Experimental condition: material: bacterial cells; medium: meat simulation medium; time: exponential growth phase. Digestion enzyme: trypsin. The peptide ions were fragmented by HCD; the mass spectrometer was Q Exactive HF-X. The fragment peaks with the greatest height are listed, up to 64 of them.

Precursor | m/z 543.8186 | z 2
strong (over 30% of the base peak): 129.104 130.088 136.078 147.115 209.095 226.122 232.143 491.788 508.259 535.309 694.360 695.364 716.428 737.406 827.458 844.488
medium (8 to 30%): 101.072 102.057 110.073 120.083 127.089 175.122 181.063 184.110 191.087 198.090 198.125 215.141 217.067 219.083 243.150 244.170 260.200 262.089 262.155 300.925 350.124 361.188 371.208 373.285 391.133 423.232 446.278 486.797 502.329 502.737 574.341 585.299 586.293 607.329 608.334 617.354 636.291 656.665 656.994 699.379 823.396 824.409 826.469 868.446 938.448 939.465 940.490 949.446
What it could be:
1) NKQVDELLK (prob. 99%)
PTMs: none | Formula: C47H83N13O16 | Error: +13.4 ppm | Share of listed intensity explained: 38% | From protein: ATP-binding cassette domain-containing protein (RAK27_07300, A0AAW9JS76) | Species: Carnobacterium maltaromaticum | Order not shown by the fragments: none
Assignments:
101.072: Imm-Q
102.057: Imm-E
129.104: y1-H2O+
130.088: y1-NH3+
147.115: y1+
226.122: b2-NH3+
243.150: b2+
260.200: y2+
371.208: b3+
373.285: y3+
486.797: y8++
502.329: y4+
535.309: precursor-NH3++
617.354: y5+
716.428: y6+
826.469: y7-H2O+
827.458: y7-NH3+
844.488: y7+
Probable second peptide in the scan: M[Oxidation]NESVFEGR, charge 2, m/z 542.75; its peaks: y1+ 175.122, y2+ 232.143, b2+ 262.089, y3+ 361.188, b3+ 391.133, y4+ 508.259, y5+ 607.329, y6+ 694.360